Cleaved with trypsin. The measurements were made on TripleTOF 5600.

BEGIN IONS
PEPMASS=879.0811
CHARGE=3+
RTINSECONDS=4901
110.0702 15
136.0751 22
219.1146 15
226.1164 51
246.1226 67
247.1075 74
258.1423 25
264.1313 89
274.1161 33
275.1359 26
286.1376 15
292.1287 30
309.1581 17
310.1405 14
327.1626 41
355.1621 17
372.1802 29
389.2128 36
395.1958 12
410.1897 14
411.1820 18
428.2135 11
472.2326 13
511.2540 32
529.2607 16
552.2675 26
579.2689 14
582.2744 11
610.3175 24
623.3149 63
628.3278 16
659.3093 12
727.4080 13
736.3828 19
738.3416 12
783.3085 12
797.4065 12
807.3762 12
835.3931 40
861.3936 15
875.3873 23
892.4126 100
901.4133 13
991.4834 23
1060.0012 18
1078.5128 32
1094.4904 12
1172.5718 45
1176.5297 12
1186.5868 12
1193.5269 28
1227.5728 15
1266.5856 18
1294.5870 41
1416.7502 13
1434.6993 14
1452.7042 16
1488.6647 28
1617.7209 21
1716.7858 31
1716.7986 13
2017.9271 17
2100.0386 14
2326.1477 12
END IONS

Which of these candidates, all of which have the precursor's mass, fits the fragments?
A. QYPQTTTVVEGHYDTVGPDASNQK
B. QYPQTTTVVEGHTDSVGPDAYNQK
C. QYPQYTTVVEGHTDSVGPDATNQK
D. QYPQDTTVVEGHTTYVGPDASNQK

Answer: B
b and y ions with a match: 9 for A, 15 for B, 5 for C and 5 for D.

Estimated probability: 99%
Identified fragments: immonium H at 110.0702; immonium Y at 136.0751; internal PQ at 226.1164; y2-NH3 at 258.1423; a2 at 264.1313; b2-H2O at 274.1161; internal VEG at 286.1376; b2 at 292.1287; y3 at 389.2128; internal PQTT at 428.2135; internal PQTTT at 529.2607; y5 at 623.3149; internal PQTTTV at 628.3278; y6 at 738.3416; y7 at 835.3931; y8-NH3 at 875.3873; y8 at 892.4126; y9 at 991.4834; y20++ at 1060.0012; y10 at 1078.5128; y11-NH3 at 1176.5297; b11-H2O at 1186.5868; y11 at 1193.5269; y12 at 1294.5870; y14 at 1488.6647; y15 at 1617.7209; y16 at 1716.7858; y19 at 2017.9271